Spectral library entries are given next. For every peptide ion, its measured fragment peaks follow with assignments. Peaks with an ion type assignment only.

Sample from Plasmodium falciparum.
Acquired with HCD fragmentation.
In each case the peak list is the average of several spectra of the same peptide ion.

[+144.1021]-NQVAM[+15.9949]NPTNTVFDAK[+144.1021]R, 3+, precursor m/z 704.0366
145.109 <82.37> [tag ion]
175.118 <26.73> [y1]
259.152 <20.88> [b1]
387.210 <48.29> [b2]
458.284 <28.55> [a3]
486.279 <74.51> [b3]
490.788 <14.34> [y7^2+]
518.352 <46.33> [y3]
547.804 <19.65> [y8^2+]
557.316 <82.95> [b4]
633.379 <23.58> [y4]
637.846 <18.42> [y10-H2O^2+]
640.354 <26.17> [b5-CH4SO]
646.855 <50.29> [y10^2+]
682.704 <100.00> [precursor-CH4SO^3+]
698.030 <19.03> [precursor-H2O^3+]
754.392 <24.39> [b6-CH4SO]
780.447 <62.43> [y5]
818.394 <53.35> [b6]
879.518 <21.72> [y6]
980.563 <14.60> [y7]
Confidence: 99%

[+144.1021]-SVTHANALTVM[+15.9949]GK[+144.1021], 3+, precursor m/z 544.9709
110.071 <14.45> [imm H]
145.109 <8.12> [tag ion]
186.088 <5.94> [int(AN)]
232.141 <5.31> [b1]
276.157 <4.69> [b4-H2O^2+]
285.162 <42.14> [b4^2+]
291.215 <17.77> [y1]
320.681 <22.49> [b5^2+]
331.210 <6.18> [b2]
348.237 <35.08> [y2]
368.697 <4.33> [b6-H2O^2+]
377.702 <100.00> [b6^2+]
404.216 <4.01> [b7-H2O^2+]
404.710 <2.91> [b7-NH3^2+]
413.220 <71.19> [b7^2+]
414.248 <20.73> [b3-H2O]
431.274 <40.97> [y3-CH4SO]
432.257 <6.55> [b3]
469.763 <9.58> [b8^2+]
495.272 <33.13> [y3]
511.281 <31.25> [b9-H2O^2+]
520.287 <5.56> [b9^2+]
530.343 <22.42> [y4-CH4SO]
541.323 <7.30> [a4]
551.307 <5.77> [b4-H2O]
569.317 <13.32> [b4]
594.342 <18.24> [y4]
631.391 <33.45> [y5-CH4SO]
640.355 <7.37> [b5]
695.389 <25.63> [y5]
744.475 <7.19> [y6-CH4SO]
754.398 <5.49> [b6]
808.474 <6.34> [y6]
815.512 <3.89> [y7-CH4SO]
825.435 <7.29> [b7]
Confidence: 99%

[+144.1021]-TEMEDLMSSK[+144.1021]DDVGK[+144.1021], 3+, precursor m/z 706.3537
145.108 <63.04> [tag ion]
218.161 <32.15> [a1]
246.157 <24.27> [b1]
291.215 <100.00> [y1]
347.206 <9.32> [a2]
348.237 <75.10> [y2]
375.200 <32.50> [b2]
376.117 <15.80> [int(MED)]
388.233 <6.84> [int(K[+144.1021]D)]
447.306 <72.75> [y3]
475.282 <7.18> [y6^2+]
478.246 <7.38> [a3]
503.259 <4.97> [int(K[+144.1021]DD)]
506.240 <17.35> [b3]
518.798 <14.40> [y7^2+]
545.307 <3.24> [y4-NH3]
562.330 <32.03> [y4]
590.294 <6.26> [int(SK[+144.1021]DD)]
627.834 <16.76> [y9^2+]
635.284 <15.12> [b4]
677.362 <15.99> [y5]
684.377 <31.74> [y10^2+]
700.350 <7.68> [precursor-H2O^3+]
741.890 <7.09> [y11^2+]
750.311 <48.73> [b5]
778.362 <6.36> [b11^2+]
806.413 <10.16> [y12^2+]
835.879 <9.63> [b12^2+]
863.393 <12.59> [b6]
871.933 <7.39> [y13^2+]
936.452 <4.84> [y14^2+]
Confidence: 99%

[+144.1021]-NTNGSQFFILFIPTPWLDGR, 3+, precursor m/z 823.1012
171.113 <4.44> [int(PT-CO)]
175.119 <6.48> [y1]
199.108 <4.75> [int(PT)]
227.176 <3.05> [int(IL)]
232.141 <26.00> [y2]
233.165 <9.77> [int(FI-CO)]
256.145 <3.11> [int(PW-CO)]
261.160 <5.61> [int(FI)]
284.140 <5.74> [int(PW)]
372.196 <9.03> [y6^2+]
460.252 <3.65> [y4]
512.250 <4.14> [int(PWLD)]
531.265 <3.20> [b4]
600.288 <3.00> [b5-H2O]
618.297 <4.17> [b5]
726.361 <3.41> [y6-NH3]
728.346 <5.95> [b6-H2O]
743.384 <14.45> [y6]
746.356 <31.45> [b6]
844.430 <3.85> [y7]
865.430 <3.56> [a7]
893.425 <46.95> [b7]
923.475 <6.51> [y8-H2O]
941.485 <100.00> [y8]
1012.499 <4.08> [a8]
1040.493 <41.53> [b8]
1054.570 <10.06> [y9]
1153.577 <19.31> [b9]
1201.638 <12.60> [y10]
1266.660 <6.62> [b10]
1314.724 <4.41> [y11]
Confidence: 99%

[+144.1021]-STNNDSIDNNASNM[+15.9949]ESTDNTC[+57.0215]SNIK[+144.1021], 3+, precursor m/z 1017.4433
102.055 <6.09> [imm E]
145.109 <19.65> [tag ion]
184.072 <12.76> [int(SN-H2O)]
198.088 <3.59> [int(TN-H2O)]
200.140 <4.85> [int(NI-CO)]
202.083 <14.16> [int(SN)]
216.098 <9.61> [int(TN)]
228.135 <5.49> [int(NI)]
229.094 <26.59> [int(NN)]
230.078 <20.45> [int(ND)]
232.141 <5.87> [b1]
277.086 <7.71> [int(M[+15.9949]E)]
291.216 <100.00> [y1]
344.122 <8.42> [int(NND)]
404.299 <21.74> [y2]
447.233 <7.72> [b3]
518.344 <15.86> [y3]
561.274 <10.95> [b4]
605.375 <23.57> [y4]
676.304 <38.43> [b5]
745.325 <18.15> [b6-H2O]
746.317 <4.00> [b6-NH3]
763.334 <33.62> [b6]
765.408 <20.89> [y5]
858.412 <14.79> [b7-H2O]
866.455 <15.25> [y6]
876.425 <20.10> [b7]
980.495 <17.22> [y7]
991.447 <23.16> [b8]
1095.531 <8.79> [y8]
1105.496 <12.83> [b9]
1196.567 <10.00> [y9]
1219.533 <9.13> [b10]
1283.605 <12.01> [y10]
Confidence: 99%